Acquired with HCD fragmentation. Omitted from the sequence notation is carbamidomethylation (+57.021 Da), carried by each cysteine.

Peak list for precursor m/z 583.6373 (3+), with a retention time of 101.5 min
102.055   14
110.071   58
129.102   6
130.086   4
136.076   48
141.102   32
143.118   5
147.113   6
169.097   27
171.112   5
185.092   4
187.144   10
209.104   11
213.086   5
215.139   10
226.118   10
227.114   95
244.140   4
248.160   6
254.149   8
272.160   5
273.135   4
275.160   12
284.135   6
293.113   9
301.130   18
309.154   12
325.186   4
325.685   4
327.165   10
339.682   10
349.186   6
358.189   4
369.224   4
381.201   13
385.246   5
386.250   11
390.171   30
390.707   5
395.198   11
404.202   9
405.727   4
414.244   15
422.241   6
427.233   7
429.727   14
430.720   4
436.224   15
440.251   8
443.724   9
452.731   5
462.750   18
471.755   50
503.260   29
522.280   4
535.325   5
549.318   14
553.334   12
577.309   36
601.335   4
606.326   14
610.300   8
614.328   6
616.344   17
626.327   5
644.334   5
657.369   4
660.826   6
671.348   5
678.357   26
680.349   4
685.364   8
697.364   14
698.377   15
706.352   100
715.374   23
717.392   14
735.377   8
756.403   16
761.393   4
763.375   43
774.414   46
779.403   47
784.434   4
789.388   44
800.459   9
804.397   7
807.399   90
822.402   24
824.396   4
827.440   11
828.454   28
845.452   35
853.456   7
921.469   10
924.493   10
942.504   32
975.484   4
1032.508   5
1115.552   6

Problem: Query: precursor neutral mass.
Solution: The m/z less the proton mass (1.00728), all multiplied by 3, is 1747.890 Da.

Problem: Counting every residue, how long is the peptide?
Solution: Residues: 16.

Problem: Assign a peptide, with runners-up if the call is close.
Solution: SRGIYETPAGTILYHA
Probability: 0.99

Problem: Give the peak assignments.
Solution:
227.11,y2
503.26,y4
616.34,y5
717.39,y6
774.41,y7
845.45,y8
942.50,y9
471.76,y9++
522.28,y10++
244.14,b2
414.24,b4
577.31,b5
706.35,b6
807.40,b7
404.20,b7++
452.73,b8++
975.48,b9
1032.51,b10
209.10,y2-H2O
756.40,y7-H2O
827.44,y8-H2O
924.49,y9-H2O
462.75,y9-H2O++
284.14,b3-NH3
789.39,b7-H2O
395.20,b7-H2O++
443.72,b8-H2O++
1115.55,b11-H2O
386.25,a4
678.36,a6
779.40,a7
141.10,int(PA-CO)
143.12,int(GI-CO)
169.10,int(PA)
171.11,int(GI)
187.14,int(TI-CO)
215.14,int(TI)
226.12,int(PAG)
254.15,int(GTI-H2O)
272.16,int(GTI)
273.14,int(YH-CO)
293.11,int(YE)
301.13,int(YH)
327.17,int(TPAG)
385.25,int(GTIL)
440.25,int(PAGTI)
553.33,int(PAGTIL)
102.06,imm. E
110.07,imm. H
136.08,imm. Y

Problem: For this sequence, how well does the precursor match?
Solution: Error in ppm: +0.4 (calculated m/z 583.6371).